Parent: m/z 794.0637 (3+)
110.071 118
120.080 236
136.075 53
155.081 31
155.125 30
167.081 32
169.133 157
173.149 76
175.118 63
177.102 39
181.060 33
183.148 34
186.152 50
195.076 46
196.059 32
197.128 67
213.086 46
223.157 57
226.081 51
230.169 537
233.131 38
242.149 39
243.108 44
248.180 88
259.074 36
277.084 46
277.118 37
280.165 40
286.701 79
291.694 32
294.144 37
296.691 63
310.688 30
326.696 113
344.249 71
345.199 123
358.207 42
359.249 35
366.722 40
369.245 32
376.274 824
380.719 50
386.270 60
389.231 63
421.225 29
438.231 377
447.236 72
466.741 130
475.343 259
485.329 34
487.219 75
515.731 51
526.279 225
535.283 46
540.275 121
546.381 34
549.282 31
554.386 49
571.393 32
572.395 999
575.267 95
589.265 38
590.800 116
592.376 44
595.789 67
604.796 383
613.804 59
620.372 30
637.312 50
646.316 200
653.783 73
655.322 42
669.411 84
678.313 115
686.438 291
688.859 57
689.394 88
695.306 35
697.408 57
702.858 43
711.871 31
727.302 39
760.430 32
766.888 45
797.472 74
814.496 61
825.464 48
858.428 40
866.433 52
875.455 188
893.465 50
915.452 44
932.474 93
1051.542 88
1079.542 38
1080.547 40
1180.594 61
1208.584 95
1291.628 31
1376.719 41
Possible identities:
* [TMT6plex]-RSFS[Phospho]ADGFEM[Oxidation]LQNPVK[TMT6plex] 98%
Modified residues: a TMT 6/10/11-plex tag on the N-terminus, phosphorylation on S4, oxidation on M10 and a TMT 6/10/11-plex tag on K16
Calculated mass: 2379.1700 Da
Error: -0.3 ppm
Explained intensity: 65%
Backbone bonds with an ion: 12 of 15
Precursor neutral mass: 2379.169 Da
Stretches of unproven order: S2-F3, S4-D6
Marked peaks:
- F immonium, 120.080
- PV-CO internal, 169.133
- PV internal, 197.128
- tag ion, 230.169
- LQ internal, 242.149
- QN internal, 243.108
- EM[Oxidation]-H2O internal, 259.074
- EM[Oxidation] internal, 277.084
- FE internal, 277.118
- y3^2, 286.701
- b3^2, 310.688
- b4-H3PO4^2, 345.199
- y1-NH3, 359.249
- y1, 376.274
- b5-H3PO4^2, 380.719
- b1, 386.270
- b6-H3PO4^2, 438.231
- b7-H3PO4^2, 466.741
- y2, 475.343
- b6^2, 487.219
- b7^2, 515.731
- b8-H3PO4^2, 540.275
- y3-H2O, 554.386
- y3, 572.395
- b8^2, 589.265
- a3, 592.376
- b9-H3PO4^2, 604.796
- b3, 620.372
- b9^2, 653.783
- y4-NH3, 669.411
- b10-H3PO4^2, 678.313
- y4, 686.438
- b4-H3PO4, 689.394
- b10^2, 727.302
- b5-H3PO4, 760.430
- y5-NH3, 797.472
- y5, 814.496
- b6-H3PO4, 875.455
- b7-H3PO4, 932.474
- b8-H3PO4, 1079.542
- b8-H3PO4 iso1, 1080.547
- b9-H3PO4, 1208.584

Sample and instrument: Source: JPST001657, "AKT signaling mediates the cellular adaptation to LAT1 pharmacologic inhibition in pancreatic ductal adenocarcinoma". The origin of the sample is Homo sapiens. enzyme=trypsin. Source instrument: Q Exactive.